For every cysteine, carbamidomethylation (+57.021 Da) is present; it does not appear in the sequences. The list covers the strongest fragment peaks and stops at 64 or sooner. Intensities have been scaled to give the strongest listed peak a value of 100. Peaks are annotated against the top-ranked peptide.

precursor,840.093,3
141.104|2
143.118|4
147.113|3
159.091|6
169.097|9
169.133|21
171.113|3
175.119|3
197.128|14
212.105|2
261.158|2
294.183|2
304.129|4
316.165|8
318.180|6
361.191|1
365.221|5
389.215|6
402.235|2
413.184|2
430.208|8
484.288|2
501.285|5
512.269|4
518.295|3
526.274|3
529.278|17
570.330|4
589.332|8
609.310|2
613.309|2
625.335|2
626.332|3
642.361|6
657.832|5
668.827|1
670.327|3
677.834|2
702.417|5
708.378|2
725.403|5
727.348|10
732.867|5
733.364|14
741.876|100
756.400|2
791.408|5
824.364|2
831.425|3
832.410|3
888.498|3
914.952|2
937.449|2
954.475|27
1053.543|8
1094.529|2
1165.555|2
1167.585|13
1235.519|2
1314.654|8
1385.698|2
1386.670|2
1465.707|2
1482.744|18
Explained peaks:
175.119: y1 +R
832.410: y7
914.952: y17 2+
212.105: b3-H2O
Sequence: GTAFVTLLNGEQAEAAISAFHQSR (0.60)
Neutral mass: 2517.257 Da

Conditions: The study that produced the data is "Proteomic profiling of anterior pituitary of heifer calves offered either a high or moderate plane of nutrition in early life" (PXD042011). Material from Bos taurus was analysed. The digestion used trypsin. Acquisition: HCD on Q Exactive HF.